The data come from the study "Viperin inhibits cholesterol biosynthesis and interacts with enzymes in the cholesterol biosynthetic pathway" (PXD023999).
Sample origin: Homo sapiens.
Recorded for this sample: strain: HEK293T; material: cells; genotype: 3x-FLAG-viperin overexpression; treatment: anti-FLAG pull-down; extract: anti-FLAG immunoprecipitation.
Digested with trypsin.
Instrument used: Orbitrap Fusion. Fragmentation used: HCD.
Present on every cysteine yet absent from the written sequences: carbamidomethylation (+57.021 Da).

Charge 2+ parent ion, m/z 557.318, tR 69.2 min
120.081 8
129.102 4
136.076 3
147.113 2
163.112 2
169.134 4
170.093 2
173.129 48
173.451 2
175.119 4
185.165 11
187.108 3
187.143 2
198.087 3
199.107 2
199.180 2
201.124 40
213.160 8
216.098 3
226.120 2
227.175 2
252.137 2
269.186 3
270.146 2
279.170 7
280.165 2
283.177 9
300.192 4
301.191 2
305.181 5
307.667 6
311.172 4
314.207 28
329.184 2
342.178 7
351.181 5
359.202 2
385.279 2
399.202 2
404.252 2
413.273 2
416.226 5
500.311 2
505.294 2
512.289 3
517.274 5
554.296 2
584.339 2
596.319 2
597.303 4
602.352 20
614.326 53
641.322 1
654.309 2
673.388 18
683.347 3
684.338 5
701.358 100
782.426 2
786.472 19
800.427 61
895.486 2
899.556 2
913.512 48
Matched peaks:
701.358 → y7
800.427 → y8
614.326 → y6
913.512 → y9
173.129 → a2
201.124 → b2
314.207 → b3
185.165 → internal LV-CO
213.160 → internal LV
342.178 → y3-NH3
307.667 → y6++
517.274 → y5
416.226 → y4
684.338 → y7-NH3
351.181 → y7++
597.303 → y6-NH3
300.192 → internal LVS
175.119 → y1
683.347 → y7-H2O
187.108 → internal VS
199.180 → internal IL-CO
413.273 → b4
227.175 → internal IL
385.279 → a4
399.202 → y4-NH3
199.107 → internal PT
596.319 → y6-H2O
500.311 → b5
359.202 → y3
Candidate: SILVSPTGPSR
ID confidence: 99%
Alternative assignments: n/a
Mods: none
Backbone bonds with an ion: 8 of 10
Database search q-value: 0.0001
Protein: Ribosomal RNA processing protein 1 homolog B (RRP1B, Q14684)
Order taken from the database: S1-I2, P9-S10
Looks chimeric with: GGTILAPTVSAK, charge 2, m/z 557.83; its peaks: y1 147.113, b3 216.098, y3 305.181, b4 329.184, y4 404.252, y6 602.352, y7 673.388, y8 786.472, y9 899.556